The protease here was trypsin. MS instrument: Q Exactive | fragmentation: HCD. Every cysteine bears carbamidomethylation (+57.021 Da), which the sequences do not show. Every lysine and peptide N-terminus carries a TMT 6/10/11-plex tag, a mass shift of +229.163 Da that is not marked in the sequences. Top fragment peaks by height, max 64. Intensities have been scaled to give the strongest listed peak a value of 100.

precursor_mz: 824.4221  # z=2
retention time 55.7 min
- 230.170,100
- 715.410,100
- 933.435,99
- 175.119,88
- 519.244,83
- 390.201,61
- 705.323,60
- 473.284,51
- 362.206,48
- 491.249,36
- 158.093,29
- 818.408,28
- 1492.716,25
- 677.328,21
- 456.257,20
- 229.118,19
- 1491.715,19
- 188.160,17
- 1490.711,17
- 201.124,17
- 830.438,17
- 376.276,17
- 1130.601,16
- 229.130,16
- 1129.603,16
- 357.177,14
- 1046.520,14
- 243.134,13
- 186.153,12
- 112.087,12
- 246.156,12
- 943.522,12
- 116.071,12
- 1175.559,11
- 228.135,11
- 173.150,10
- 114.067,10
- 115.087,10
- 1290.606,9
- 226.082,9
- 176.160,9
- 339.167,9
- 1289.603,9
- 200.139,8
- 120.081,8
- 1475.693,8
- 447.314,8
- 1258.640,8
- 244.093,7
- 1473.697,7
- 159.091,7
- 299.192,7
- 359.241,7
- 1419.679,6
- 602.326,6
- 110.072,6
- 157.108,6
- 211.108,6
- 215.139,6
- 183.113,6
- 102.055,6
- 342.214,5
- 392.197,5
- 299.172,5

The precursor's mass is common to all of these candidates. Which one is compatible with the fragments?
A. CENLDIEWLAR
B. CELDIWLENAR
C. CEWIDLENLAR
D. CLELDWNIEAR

CEWIDLENLAR, candidate C. Series b and y, matched ions: 9 for A, 9 for B, 18 for C and 7 for D.

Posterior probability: 99%
Peak identities: 175.119 = y1 | 246.156 = y2 | 359.241 = y3 | 473.284 = y4 | 602.326 = y5 | 715.410 = y6 | 830.438 = y7 | 943.522 = y8 | 1129.603 = y9 | 1258.640 = y10 | 390.201 = b1 | 519.244 = b2 | 705.323 = b3 | 818.408 = b4 | 933.435 = b5 | 1046.520 = b6 | 1175.559 = b7 | 1289.603 = b8 | 157.108 = y1-H2O | 158.093 = y1-NH3 | 229.130 = y2-NH3 | 342.214 = y3-NH3 | 456.257 = y4-NH3 | 362.206 = a1 | 491.249 = a2 | 677.328 = a3 | 200.139 = int. NL-CO | 201.124 = int. ID-CO | 215.139 = int. LE-CO | 226.082 = int. EN-H2O | 228.135 = int. NL | 229.118 = int. ID | 243.134 = int. LE | 244.093 = int. EN | 299.172 = int. NLA | 339.167 = int. LEN-H2O | 357.177 = int. LEN | 102.055 = immonium E | 112.087 = immonium R-NH3 | 159.091 = immonium W | 230.170 = whole tag | 1130.601 = y9 isotope | 1290.606 = b8 isotope